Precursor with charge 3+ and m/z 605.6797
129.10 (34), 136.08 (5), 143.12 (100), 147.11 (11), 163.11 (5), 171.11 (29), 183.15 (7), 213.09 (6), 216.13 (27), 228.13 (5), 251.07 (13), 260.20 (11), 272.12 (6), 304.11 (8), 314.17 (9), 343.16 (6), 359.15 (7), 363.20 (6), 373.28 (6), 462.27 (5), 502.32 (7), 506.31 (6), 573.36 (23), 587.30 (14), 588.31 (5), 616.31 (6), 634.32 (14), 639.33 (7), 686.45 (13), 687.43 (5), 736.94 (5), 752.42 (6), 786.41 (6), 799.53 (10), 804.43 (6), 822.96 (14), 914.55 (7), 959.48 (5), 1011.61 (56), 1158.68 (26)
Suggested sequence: GLGDVSKFPDLIAELLK, probability 99%
PTMs: none
Calculated monoisotopic mass: 1814.0190 Da
Explained intensity: 83%
Bond coverage: 13 of 16
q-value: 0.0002
Residues whose order the peaks leave open: G1-L2, V5-K7
Labelled peaks:
129.10 → y1-18
143.12 → a2
147.11 → y1
171.11 → b2
213.09 → internal PD
216.13 → internal SK
228.13 → b3
260.20 → y2
272.12 → internal GDV
314.17 → internal IAE
343.16 → b4
359.15 → internal GDVS
363.20 → internal SKF
373.28 → y3
462.27 → internal VSKF
502.32 → y4
506.31 → y9^2
573.36 → y5
639.33 → internal PDLIAE
686.45 → y6
736.94 → y13^2
786.41 → b8-18
799.53 → y7
804.43 → b8
822.96 → y15^2
914.55 → y8
1011.61 → y9
1158.68 → y10

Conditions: The sample comes from Pocillopora acuta. Sample conditions: material: whole larvae (pool of 10); time: stage 4 settler. Enzyme used for proteolysis: trypsin. For these measurements the instrument was Q Exactive HF and fragmentation was done by HCD.